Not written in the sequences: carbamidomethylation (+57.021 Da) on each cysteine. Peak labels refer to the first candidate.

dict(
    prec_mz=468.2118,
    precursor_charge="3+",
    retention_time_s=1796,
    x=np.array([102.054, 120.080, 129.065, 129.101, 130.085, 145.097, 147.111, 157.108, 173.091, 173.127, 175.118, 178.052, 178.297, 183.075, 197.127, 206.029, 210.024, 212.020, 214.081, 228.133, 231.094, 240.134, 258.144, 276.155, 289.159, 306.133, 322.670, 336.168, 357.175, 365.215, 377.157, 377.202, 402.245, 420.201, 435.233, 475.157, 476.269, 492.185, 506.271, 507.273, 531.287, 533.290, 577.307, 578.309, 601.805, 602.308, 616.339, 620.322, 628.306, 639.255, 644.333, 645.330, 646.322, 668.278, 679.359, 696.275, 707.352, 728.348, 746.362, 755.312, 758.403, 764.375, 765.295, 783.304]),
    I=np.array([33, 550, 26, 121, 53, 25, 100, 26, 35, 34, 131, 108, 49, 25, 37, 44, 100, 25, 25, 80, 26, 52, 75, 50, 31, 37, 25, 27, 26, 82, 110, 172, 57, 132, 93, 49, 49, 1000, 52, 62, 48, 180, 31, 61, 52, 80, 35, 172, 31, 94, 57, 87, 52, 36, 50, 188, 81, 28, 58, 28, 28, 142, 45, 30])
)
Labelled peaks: E immonium at 102.05 | F immonium at 120.08 | y1-H2O at 129.10 | y1-NH3 at 130.09 | y1 at 147.11 | int TE at 231.09 | y2-H2O at 258.14 | y2 at 276.16 | b3 at 377.16 | y3 at 377.20 | b4-NH3 at 475.16 | y4 at 476.27 | b4 at 492.19 | y5 at 533.29 | y6-H2O at 602.31 | y6 at 620.32 | b5 at 639.26 | a6 at 668.28 | b6 at 696.28 | y7 at 707.35 | y8-H2O at 746.36 | a7 at 755.31 | y8 at 764.38 | b7-H2O at 765.30 | b7 at 783.30
First choice: RGM(+31.99)DFGSSGVTEK
P(correct): 0.85
Alternative assignments: other, 0.15
Molecular formula: C56H91N17O23S | Share of listed intensity explained: 64% | Bond coverage: 10 of 12 | Order taken from the database: R1-M3

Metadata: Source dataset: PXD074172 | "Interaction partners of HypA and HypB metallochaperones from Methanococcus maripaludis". The sample material stems from Methanococcus maripaludis. Digested with trypsin. These spectra were measured on Orbitrap Fusion Lumos.